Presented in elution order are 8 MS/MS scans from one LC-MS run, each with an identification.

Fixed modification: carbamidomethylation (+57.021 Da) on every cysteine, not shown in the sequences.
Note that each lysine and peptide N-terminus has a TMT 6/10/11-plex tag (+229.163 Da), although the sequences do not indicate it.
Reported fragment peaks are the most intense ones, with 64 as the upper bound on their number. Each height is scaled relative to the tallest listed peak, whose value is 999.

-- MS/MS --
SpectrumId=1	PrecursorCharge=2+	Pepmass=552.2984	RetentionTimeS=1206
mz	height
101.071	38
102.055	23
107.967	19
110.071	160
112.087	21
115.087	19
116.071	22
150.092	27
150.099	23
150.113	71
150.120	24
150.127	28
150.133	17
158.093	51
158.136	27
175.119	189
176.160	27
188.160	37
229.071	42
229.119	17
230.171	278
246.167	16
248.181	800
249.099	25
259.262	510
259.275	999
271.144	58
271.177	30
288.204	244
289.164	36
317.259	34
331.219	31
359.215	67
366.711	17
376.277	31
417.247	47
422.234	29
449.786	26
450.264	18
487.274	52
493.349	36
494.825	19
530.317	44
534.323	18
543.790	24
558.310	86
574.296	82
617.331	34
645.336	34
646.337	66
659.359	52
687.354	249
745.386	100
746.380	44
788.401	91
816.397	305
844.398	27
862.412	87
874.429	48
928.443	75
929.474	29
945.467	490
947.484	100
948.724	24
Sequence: EQAEELR (confidence 99%)
Bonds covered: 6 of 6
From protein: Elongation factor G (fusA, P80868)
Residues: 205-211
Order taken from the database: none
Marked peaks:
101.07  Q immonium
102.06  E immonium
112.09  R-NH3 immonium
158.09  y1-NH3
175.12  y1
230.17  cleaved tag
271.18  y2-NH3
288.20  y2
331.22  a1
359.22  b1
417.25  y3
487.27  b2
530.32  a3
543.79  precursor-NH3++
558.31  b3
617.33  y5
659.36  a4
687.35  b4
745.39  y6
788.40  a5
816.40  b5
929.47  b6

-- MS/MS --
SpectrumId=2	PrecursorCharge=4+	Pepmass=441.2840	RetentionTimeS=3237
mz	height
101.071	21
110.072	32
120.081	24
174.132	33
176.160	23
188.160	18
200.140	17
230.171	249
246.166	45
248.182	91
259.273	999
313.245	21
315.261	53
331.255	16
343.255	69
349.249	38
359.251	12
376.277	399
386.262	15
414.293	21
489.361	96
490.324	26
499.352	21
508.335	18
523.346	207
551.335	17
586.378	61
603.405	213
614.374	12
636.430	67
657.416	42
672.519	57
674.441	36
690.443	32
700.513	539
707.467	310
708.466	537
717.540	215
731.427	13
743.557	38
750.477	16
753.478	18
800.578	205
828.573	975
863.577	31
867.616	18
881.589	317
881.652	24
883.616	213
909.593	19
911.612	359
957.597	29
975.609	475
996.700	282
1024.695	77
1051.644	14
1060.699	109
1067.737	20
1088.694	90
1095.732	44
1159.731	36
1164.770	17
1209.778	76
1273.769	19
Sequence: IKQM[Oxidation]LANIK (confidence 99%)
Bonds covered: 8 of 8
From protein: Large ribosomal subunit protein bL35 (rpmI, P55874)
Residues: 58-66
Order taken from the database: none
Marked peaks:
101.07  Q immonium
230.17  cleaved tag
315.26  a1
343.26  b1
359.25  y1-NH3
376.28  y1
489.36  y2
586.38  y3-NH3
603.41  y3
657.42  y4-NH3
672.52  a2
674.44  y4
700.51  b2
800.58  a3
828.57  b3
911.61  b4-CH4SO
957.60  b4-H2O
975.61  b4
1024.70  b5-CH4SO
1060.70  a5
1088.69  b5
1095.73  b6-CH4SO
1159.73  b6
1209.78  b7-CH4SO
1273.77  b7

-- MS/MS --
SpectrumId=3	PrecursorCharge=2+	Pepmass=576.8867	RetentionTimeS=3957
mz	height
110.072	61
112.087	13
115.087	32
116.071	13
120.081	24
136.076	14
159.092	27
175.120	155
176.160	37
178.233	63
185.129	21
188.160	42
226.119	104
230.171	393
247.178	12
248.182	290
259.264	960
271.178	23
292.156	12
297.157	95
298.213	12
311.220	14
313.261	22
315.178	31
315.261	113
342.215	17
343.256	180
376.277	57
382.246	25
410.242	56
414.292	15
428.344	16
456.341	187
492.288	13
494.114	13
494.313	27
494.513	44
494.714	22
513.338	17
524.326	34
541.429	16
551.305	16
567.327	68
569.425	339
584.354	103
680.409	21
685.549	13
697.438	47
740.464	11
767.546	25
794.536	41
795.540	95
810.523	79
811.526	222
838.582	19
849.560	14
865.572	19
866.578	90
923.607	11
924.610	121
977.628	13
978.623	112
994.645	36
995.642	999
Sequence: IILPQAIR (confidence 99%)
Bonds covered: 6 of 7
From protein: Probable amino-acid permease protein YxeN (yxeN, P54953)
Residues: 140-147
Order taken from the database: P4-Q5
Marked peaks:
112.09  R-NH3 immonium
175.12  y1
230.17  cleaved tag
271.18  y2-NH3
297.16  int PQA
315.26  a1
342.22  y3-NH3
343.26  b1
410.24  int LPQA
428.34  a2
456.34  b2
541.43  a3
567.33  y5-NH3
569.43  b3
584.35  y5
680.41  y6-NH3
697.44  y6
794.54  b5
810.52  y7
865.57  b6

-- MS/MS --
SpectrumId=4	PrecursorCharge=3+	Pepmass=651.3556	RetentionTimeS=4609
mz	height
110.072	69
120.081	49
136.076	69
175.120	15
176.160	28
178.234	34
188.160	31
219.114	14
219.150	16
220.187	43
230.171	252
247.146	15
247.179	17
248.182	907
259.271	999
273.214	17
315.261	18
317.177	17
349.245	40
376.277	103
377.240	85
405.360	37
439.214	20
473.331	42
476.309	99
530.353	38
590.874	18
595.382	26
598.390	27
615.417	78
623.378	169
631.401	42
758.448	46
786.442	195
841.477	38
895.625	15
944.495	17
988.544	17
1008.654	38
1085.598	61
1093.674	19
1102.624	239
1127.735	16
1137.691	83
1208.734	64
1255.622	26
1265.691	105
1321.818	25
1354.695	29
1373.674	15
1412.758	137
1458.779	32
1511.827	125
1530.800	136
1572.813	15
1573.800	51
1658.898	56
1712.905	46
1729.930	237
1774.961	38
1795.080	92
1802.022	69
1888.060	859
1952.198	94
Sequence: FVFYPFNEM[Oxidation]RK (confidence 90%)
Bonds covered: 5 of 10
From protein: Signal peptidase I S (sipS, P28628)
Residues: 172-182
Order taken from the database: P5-R10
Marked peaks:
120.08  F immonium
136.08  Y immonium
230.17  cleaved tag
349.25  a1
376.28  y1
377.24  b1
476.31  b2
595.38  a3
615.42  y3-CH4SO
623.38  b3
758.45  a4
786.44  b4
1102.62  y7-CH4SO
1265.69  y8-CH4SO
1412.76  y9-CH4SO
1511.83  y10-CH4SO

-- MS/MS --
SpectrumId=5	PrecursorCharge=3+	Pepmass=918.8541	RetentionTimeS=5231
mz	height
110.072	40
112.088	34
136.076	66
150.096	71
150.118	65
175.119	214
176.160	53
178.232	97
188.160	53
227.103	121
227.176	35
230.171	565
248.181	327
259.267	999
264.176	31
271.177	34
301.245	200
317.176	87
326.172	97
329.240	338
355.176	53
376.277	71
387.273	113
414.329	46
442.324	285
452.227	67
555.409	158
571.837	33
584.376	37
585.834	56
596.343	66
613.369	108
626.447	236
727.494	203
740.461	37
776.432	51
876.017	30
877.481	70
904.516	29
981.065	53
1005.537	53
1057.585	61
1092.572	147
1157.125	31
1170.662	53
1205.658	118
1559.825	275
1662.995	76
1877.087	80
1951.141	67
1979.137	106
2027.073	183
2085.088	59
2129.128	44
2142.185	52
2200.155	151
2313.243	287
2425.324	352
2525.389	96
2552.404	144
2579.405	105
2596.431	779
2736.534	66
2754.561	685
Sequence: VILATPSGARPAWLSQTYPEVLR (confidence 99%)
Bonds covered: 14 of 22
From protein: Beta-galactosidase GanA (ganA, O07012)
Residues: 70-92
Order taken from the database: P6-R10, P11-W13, P19-E20, V21-L22
Marked peaks:
112.09  R-NH3 immonium
136.08  Y immonium
175.12  y1
230.17  cleaved tag
271.18  y2-NH3
301.25  a1
326.17  int PEV
329.24  b1
355.18  int PAW
387.27  y3
414.33  a2
442.32  b2
555.41  b3
596.34  y5-NH3
613.37  y5
626.45  b4
727.49  b5
776.43  y6
877.48  y7
981.07  b17-H2O++
1005.54  y8
1092.57  y9
1157.13  y21++
1205.66  y10
1559.83  y13
1663.00  b14
1951.14  a17
1979.14  b17
2129.13  y19
2142.19  b18
2200.16  y20
2313.24  y21
2754.56  precursor

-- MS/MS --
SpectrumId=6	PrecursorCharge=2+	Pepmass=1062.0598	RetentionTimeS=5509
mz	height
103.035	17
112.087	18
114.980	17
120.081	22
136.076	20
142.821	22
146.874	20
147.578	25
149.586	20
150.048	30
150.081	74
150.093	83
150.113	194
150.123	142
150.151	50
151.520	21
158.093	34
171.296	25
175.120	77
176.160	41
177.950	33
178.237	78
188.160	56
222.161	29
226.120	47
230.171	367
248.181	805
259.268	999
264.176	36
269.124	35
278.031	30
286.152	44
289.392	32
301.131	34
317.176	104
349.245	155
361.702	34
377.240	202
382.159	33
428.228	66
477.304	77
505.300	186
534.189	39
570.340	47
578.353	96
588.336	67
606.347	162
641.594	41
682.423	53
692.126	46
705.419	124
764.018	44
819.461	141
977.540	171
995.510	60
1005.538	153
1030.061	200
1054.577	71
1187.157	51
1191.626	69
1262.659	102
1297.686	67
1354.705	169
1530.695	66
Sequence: FQTVGGWWAQVM[Oxidation]LAQR (confidence 99%)
Bonds covered: 9 of 15
From protein: Putative aminopeptidase YsdC (ysdC, P94521)
Residues: 87-102
Order taken from the database: Q10-Q15
Marked peaks:
112.09  R-NH3 immonium
120.08  F immonium
158.09  y1-NH3
175.12  y1
230.17  cleaved tag
286.15  y2-NH3
301.13  int GGW
349.25  a1
377.24  b1
477.30  a2
505.30  b2
570.34  y5-CH4SO
578.35  a3
588.34  b3-H2O
606.35  b3
705.42  b4
819.46  b6
977.54  a7
1005.54  b7
1030.06  precursor-CH4SO++
1191.63  b8
1262.66  b9
1297.69  y11-CH4SO
1354.71  y12-CH4SO

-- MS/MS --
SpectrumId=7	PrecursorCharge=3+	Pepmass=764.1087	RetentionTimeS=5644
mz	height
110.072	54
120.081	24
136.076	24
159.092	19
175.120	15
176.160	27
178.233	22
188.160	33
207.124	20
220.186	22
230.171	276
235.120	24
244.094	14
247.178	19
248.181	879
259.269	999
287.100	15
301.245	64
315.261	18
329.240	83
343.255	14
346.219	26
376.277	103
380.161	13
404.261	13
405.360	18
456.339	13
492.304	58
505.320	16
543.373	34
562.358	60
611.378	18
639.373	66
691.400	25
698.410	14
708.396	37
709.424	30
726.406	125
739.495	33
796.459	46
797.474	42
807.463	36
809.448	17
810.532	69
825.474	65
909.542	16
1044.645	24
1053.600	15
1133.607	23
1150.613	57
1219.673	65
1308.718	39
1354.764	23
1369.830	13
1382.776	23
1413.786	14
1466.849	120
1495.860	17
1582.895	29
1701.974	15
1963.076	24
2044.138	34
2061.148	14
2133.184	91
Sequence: LLSPVAPHLAEELWEK (confidence 90%)
Bonds covered: 10 of 15
From protein: Leucine--tRNA ligase (leuS, P36430)
Residues: 704-719
Order taken from the database: P4-V5, P7-H8, A10-L13
Marked peaks:
110.07  H immonium
159.09  W immonium
230.17  cleaved tag
315.26  a1
343.26  b1
376.28  y1
456.34  b2
505.32  y2
543.37  b3
691.40  y3
739.50  b5
810.53  b6
1044.65  b8
1133.61  y7

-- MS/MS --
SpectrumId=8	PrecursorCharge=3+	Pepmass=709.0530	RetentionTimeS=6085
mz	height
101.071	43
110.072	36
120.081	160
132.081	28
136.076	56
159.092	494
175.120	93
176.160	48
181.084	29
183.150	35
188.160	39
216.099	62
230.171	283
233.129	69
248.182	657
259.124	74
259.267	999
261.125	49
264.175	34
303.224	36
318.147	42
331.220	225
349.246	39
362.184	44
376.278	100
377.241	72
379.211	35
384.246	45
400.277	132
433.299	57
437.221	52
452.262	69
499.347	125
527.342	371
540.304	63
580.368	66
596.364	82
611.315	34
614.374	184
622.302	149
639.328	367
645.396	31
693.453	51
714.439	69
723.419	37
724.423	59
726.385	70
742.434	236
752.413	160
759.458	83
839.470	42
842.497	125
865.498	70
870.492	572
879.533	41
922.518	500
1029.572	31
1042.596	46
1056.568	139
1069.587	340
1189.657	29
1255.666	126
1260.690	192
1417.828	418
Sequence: TPVSQQWFGILPYGFR (confidence 99%)
Bonds covered: 12 of 15
From protein: Uncharacterized protein YqzE (yqzE, O32020)
Residues: 37-52
Order taken from the database: P2-V3, P12-Y13, G14-F15
Marked peaks:
101.07  Q immonium
120.08  F immonium
136.08  Y immonium
159.09  W immonium
175.12  y1
216.10  int SQ
230.17  cleaved tag
233.13  int PY-CO
261.13  int PY
303.22  a1
318.15  int PYG
331.22  b1
362.18  y3-NH3
379.21  y3
400.28  a2
499.35  a3
527.34  b3
596.36  b4-H2O
614.37  b4
622.30  y5-NH3
639.33  y5
714.44  a5
724.42  b5-H2O
742.43  b5
752.41  y6
842.50  a6
865.50  y7
870.49  b6
922.52  y8
1056.57  b7
1069.59  y9
1255.67  y10

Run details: The sample was prepared from Bacillus subtilis PY79. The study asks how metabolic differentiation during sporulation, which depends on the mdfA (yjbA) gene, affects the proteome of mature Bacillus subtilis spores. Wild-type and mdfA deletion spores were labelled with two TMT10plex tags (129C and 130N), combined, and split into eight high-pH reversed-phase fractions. Sample conditions: strain: PY79; material: mature spores; extract: high pH reversed-phase peptide fraction; fraction: 8. The proteins underwent trypsin digestion. Mass spectrometer: Orbitrap Fusion.